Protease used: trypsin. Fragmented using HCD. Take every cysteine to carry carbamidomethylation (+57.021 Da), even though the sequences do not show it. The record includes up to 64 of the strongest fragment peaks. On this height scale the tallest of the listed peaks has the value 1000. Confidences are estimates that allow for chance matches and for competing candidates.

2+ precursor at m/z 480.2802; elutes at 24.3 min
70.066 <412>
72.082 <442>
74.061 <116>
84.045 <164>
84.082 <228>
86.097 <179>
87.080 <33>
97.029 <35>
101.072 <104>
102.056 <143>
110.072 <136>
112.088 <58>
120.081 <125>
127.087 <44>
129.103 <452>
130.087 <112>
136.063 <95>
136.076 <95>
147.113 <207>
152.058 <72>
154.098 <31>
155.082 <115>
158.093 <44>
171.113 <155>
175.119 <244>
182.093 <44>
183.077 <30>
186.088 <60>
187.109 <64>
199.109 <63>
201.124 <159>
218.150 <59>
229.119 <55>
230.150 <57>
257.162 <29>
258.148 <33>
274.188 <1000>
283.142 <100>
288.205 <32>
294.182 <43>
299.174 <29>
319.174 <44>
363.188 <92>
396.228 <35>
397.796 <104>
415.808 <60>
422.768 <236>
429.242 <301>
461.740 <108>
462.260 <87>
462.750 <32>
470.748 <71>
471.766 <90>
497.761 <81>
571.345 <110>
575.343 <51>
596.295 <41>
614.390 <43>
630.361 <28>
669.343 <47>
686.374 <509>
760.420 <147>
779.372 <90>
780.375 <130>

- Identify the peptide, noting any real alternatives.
  KAGQLVSEK - 0.99

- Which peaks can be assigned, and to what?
  y1: 147.113
y3: 363.188
y4: 462.260
y5: 575.343
y7: 760.420
b3: 257.162
y1-H2O: 129.103
y1-NH3: 130.087
y2-H2O: 258.148
y6-NH3: 686.374
prec-NH3++: 471.766
internal-GQL: 299.174
imm. V: 72.082
imm. E-H2O: 84.045
imm. K-NH3: 84.082
imm. L/I: 86.097
imm. Q: 101.072
imm. E: 102.056

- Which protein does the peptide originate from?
  Nebulin-related-anchoring protein (NRAP, Q86VF7), residues 708 to 716.

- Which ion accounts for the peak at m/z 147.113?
  The ion observed at m/z 147.113 is y1. It represents the last residue (K), charge 1+.

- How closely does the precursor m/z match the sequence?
  The calculated m/z comes out at 480.2796, for an error of +1.1 ppm.